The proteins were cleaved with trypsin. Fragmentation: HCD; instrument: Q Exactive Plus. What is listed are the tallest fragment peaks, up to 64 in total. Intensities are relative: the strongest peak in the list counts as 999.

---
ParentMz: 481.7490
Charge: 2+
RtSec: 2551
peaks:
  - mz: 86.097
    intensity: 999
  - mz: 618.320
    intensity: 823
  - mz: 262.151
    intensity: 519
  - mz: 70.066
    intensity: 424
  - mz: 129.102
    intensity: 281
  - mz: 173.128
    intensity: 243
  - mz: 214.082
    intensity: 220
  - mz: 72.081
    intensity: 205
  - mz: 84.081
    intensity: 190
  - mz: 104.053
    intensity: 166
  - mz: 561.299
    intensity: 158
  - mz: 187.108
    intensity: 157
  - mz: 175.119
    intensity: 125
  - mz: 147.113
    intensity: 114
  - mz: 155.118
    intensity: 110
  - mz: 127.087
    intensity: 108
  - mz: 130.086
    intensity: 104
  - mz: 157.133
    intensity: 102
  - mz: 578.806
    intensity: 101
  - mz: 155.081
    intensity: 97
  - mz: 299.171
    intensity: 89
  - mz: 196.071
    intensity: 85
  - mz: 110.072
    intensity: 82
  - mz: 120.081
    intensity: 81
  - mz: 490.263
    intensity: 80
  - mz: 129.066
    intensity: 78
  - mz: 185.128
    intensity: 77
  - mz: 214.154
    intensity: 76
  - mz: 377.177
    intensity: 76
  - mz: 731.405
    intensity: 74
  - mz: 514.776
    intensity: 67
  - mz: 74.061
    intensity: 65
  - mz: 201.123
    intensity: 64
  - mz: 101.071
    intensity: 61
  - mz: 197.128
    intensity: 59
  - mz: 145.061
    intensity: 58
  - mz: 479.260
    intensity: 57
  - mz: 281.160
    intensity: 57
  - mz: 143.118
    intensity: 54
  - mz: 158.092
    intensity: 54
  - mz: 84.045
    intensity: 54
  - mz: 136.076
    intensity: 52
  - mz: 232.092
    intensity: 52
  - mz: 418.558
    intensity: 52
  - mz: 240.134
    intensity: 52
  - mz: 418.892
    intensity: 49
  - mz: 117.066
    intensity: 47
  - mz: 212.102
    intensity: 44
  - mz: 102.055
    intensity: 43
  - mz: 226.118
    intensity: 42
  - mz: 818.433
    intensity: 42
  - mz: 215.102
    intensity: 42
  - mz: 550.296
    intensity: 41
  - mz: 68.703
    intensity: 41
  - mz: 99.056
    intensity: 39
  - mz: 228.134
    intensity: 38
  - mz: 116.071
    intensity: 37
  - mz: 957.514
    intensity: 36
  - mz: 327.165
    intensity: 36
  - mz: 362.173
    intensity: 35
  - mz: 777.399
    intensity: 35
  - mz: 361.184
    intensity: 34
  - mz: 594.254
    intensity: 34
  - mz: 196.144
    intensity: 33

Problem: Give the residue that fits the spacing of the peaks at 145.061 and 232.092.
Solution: A residue mass of 87.032, that of serine (S), matches the observed gap of 87.031.

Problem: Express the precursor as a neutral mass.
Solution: Subtract 1.00728 from the m/z and multiply the result by 2: 961.483 Da.

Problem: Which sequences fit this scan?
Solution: GSSIGAIDSR
Conf.: 99%

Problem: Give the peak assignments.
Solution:
- 175.119: y1
- 262.151: y2
- 377.177: y3
- 490.263: y4
- 561.299: y5
- 618.320: y6
- 731.405: y7
- 818.433: y8
- 145.061: b2
- 232.092: b3
- 158.092: y1-17
- 214.082: b3-18
- 327.165: b4-18
- 117.066: a2
- 101.071: internal-GA-28
- 129.066: internal-GA
- 157.133: internal-AI-28
- 173.128: internal-SI-28
- 185.128: internal-AI
- 201.123: internal-SI
- 86.097: imm L/I

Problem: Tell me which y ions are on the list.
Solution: y1, y2, y3, y4, y5, y6, y7 and y8.